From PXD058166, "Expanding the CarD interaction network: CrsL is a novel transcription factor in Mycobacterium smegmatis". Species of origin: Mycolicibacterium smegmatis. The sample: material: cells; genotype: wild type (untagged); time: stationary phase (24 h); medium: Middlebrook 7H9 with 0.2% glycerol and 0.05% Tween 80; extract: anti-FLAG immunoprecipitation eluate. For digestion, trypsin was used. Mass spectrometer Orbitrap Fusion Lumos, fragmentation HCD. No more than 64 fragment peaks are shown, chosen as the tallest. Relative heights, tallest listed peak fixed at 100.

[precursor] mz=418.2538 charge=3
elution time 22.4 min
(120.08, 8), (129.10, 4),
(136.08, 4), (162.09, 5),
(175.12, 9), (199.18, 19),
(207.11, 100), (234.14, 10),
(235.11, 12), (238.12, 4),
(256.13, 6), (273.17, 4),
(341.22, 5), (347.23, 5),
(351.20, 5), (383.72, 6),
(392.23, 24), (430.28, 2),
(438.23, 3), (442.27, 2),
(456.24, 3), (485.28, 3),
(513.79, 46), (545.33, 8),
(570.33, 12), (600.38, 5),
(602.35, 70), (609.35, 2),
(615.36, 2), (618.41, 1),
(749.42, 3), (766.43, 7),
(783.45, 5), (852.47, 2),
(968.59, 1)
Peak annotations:
| m/z | ion |
|---|---|
| 175.12 | y1 |
| 615.36 | y5 |
| 783.45 | y7 |
| 392.23 | y7^2 |
| 485.28 | y9^2 |
| 513.79 | y10^2 |
| 570.33 | y11^2 |
| 766.43 | y7-17 |
| 383.72 | y7-17^2 |
| 199.18 | a2 |
| 609.35 | internal PANVAR |
Best candidate: LLGSVPANVARR (prob. 99%)
PTMs: none
Matched intensity: 33%
Source protein: UspA domain protein (MSMEI_3722, I7GAK0)
Protein positions: 125-136
Species: Mycolicibacterium smegmatis
Likely also present: SFGPTISK, 2+, precursor 418.73. Ions: y2 234.14, b2 235.11, y3 347.23, y5 545.33, y6 602.35, y7 749.42